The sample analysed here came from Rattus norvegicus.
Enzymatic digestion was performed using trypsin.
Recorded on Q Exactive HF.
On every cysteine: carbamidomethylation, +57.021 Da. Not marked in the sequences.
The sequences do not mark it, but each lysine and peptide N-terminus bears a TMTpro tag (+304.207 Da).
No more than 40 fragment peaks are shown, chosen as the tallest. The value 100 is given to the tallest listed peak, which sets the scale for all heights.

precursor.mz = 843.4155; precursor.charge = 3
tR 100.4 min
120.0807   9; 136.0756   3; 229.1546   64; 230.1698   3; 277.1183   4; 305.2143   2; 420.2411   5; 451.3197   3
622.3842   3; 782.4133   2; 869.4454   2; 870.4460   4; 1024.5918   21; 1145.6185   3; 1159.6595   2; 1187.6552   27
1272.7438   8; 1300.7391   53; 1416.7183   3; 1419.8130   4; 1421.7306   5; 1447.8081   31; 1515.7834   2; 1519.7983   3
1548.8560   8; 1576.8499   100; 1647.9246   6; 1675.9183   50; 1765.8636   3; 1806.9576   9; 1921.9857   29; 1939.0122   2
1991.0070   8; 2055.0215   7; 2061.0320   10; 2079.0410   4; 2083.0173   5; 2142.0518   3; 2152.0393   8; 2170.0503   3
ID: DGKDYIFEVMDCSMPL
Posterior probability: 99%
Other candidates: none
Mods: only the fixed ones; Chemical formula: C99[13C]14H176N20[15N]4O34S3; Theoretical neutral mass: 2527.2294 Da; Precursor mass error: -1.9 ppm; Cleavages seen: 10 of 15; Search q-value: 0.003; Protein: Synapsin-2 (Syn2, Q63537); Taxon: Rattus norvegicus; Order not shown by the fragments: G2-D4, C12-M14, P15-L16
Fragment ions:
F immonium: 120.0807
Y immonium: 136.0756
y2: 229.1546
int FE: 277.1183
cleaved tag: 305.2143
b1: 420.2411
b4: 1024.5918
a5: 1159.6595
b5: 1187.6552
a6: 1272.7438
b6: 1300.7391
a7: 1419.8130
b7: 1447.8081
a8: 1548.8560
b8: 1576.8499
a9: 1647.9246
b9: 1675.9183
b10: 1806.9576
b11: 1921.9857
b13-17: 2152.0393